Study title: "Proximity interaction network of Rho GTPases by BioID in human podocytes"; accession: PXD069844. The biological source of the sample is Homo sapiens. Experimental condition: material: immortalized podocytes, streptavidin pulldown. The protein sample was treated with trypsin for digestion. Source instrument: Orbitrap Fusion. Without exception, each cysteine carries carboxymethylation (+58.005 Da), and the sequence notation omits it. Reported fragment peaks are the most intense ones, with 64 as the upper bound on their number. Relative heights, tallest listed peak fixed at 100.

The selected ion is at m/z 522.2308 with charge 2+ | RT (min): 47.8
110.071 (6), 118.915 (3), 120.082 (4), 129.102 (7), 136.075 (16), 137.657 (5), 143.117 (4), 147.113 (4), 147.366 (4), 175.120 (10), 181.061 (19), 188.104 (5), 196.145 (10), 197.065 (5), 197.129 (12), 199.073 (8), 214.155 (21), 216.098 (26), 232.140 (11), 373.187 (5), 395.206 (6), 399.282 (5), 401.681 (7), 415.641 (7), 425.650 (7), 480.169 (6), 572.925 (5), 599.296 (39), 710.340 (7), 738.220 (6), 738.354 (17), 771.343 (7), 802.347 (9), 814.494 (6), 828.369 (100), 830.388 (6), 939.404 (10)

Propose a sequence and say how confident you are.
SQGGDGFYGR (confidence 99%)

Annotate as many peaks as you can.
y_8 828.369, y_5 599.296, b_2 216.098, Y immonium 136.075, y_2 232.140, y_9-NH3 939.404, y_1 175.120, b_2-NH3 199.073, y_7 771.343, y_3 395.206, a_2 188.104, F immonium 120.082

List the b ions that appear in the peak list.
b2.